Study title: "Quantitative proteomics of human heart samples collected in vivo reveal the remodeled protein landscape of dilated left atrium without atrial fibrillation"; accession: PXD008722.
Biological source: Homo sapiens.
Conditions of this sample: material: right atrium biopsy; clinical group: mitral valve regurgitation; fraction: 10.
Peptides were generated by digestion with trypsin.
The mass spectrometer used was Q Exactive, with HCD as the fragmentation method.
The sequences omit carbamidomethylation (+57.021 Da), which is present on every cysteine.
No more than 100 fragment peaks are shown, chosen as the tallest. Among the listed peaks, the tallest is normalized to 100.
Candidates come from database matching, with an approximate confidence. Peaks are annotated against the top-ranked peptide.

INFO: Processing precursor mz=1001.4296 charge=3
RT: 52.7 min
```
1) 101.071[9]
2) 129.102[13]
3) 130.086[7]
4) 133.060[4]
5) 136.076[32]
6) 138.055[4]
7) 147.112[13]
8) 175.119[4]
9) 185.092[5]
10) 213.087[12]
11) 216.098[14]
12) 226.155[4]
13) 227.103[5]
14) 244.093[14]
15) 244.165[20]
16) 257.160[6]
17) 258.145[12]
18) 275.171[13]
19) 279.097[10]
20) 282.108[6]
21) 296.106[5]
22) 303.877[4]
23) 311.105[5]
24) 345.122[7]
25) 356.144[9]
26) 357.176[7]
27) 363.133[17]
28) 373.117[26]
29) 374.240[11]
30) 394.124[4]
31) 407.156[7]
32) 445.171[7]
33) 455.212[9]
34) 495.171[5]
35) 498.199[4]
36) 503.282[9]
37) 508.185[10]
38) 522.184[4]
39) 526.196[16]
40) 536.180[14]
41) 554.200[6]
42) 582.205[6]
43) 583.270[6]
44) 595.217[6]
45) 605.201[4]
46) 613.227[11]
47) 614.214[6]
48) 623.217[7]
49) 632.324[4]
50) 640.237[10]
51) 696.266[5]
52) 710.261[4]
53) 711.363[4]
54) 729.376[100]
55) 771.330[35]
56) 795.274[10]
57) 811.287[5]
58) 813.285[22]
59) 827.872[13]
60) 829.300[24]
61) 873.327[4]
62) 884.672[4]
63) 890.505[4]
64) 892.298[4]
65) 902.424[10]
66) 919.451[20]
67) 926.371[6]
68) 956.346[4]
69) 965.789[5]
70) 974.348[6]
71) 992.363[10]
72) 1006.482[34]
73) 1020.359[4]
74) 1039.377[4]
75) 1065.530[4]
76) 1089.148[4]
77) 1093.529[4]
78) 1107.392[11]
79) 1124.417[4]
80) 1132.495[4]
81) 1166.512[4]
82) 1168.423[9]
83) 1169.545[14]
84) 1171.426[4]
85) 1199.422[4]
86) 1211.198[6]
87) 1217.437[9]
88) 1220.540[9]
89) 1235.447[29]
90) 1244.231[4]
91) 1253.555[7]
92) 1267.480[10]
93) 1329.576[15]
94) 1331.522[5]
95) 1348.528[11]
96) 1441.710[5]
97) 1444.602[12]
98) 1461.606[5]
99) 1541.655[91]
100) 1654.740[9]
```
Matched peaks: 101.071 is immonium Q, 129.102 is y(1)-H2O, 130.086 is y(1)-NH3, 136.076 is immonium Y, 147.112 is y(1), 185.092 is int PD-CO, 213.087 is int PD, 216.098 is b(2), 227.103 is int PE, 244.093 is int DQ, 257.160 is y(2)-H2O, 258.145 is y(2)-NH3, 275.171 is y(2), 279.097 is int DY, 311.105 is int M(ox)Y, 345.122 is b(3)-H2O, 356.144 is int PEE, 357.176 is int DQI, 363.133 is b(3), 373.117 is int PDC, 374.240 is y(3), 394.124 is int DYD, 407.156 is int YDQ, 455.212 is int PEEV, 495.171 is int TDYD, 498.199 is a(4), 503.282 is y(4), 508.185 is b(4)-H2O, 522.184 is int DYDQ, 526.196 is b(4), 536.180 is int PDCY, 583.270 is int PEEVQ, 595.217 is b(5)-H2O, 613.227 is b(5), 632.324 is y(5), 696.266 is b(6)-H2O, 711.363 is y(6)-H2O, 729.376 is y(6), 771.330 is y(12)++, 811.287 is b(7)-H2O, 813.285 is int PDCYSW(kyn), 827.872 is y(13)++, 829.300 is b(7), 902.424 is y(7)-NH3, 919.451 is y(7), 974.348 is b(8)-H2O, 992.363 is b(8), 1006.482 is y(8), 1107.392 is b(9), 1169.545 is y(9), 1217.437 is b(10)-H2O, 1235.447 is b(10), 1329.576 is y(10), 1348.528 is b(11), 1444.602 is y(11), 1461.606 is b(12), 1541.655 is y(12), 1654.740 is y(13)
Proposed sequence: SQM(ox)YSTDYDQILPDCYSW(kyn)PEEVQK 90%
Elemental formula: C130H188N30O48S2
Precursor error: +1.2 ppm
Bonds covered: 21 of 23
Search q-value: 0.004
Protein: NADP-dependent malic enzyme (ME1, P48163)
Location: 542-565
Species: Homo sapiens
Measured neutral mass: 3001.267 Da